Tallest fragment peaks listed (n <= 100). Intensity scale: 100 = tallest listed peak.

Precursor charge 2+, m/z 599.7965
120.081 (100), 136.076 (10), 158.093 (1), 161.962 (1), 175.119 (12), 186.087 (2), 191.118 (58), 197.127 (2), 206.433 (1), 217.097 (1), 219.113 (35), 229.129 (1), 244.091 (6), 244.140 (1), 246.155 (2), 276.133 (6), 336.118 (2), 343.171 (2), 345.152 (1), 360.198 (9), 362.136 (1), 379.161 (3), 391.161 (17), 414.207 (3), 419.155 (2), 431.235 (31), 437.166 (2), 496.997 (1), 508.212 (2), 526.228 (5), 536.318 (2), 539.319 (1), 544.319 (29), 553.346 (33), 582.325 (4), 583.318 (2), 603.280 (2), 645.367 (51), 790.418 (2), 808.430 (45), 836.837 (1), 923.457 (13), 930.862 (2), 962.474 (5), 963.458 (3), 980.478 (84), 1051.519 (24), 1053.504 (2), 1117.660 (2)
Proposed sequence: FAGDYTIANAR
Assignment confidence: near certain, 99%
Monoisotopic mass: 1197.5778 Da; Precursor error: +0.5 ppm; Protein: Protein XRP2 (RP2, O75695); Protein positions: 241-251; Taxon: Homo sapiens; Residues the ladder does not order: none
Peak identities: y1 +R at 175.119; y2 +A at 246.155; y3 +N at 360.198; y4 +A at 431.235; y5 +I at 544.319; y6 +T at 645.367; y7 +Y at 808.430; y8 +D at 923.457; y9 +G at 980.478; y10 +A at 1051.519; b2 +FA at 219.113; b3 +G at 276.133; b4 +D at 391.161; y1-NH3 at 158.093; y2-NH3 at 229.129; y3-NH3 at 343.171; y4-NH3 at 414.207; y7-H2O at 790.418; y9-H2O at 962.474; y9-NH3 at 963.458; a2 at 191.118; int. AN at 186.087; int. AGD at 244.091; int. GDY at 336.118; int. GDYT at 437.166; immonium F at 120.081; immonium Y at 136.076

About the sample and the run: The sample material stems from Homo sapiens. The experiment used HCD for fragmentation.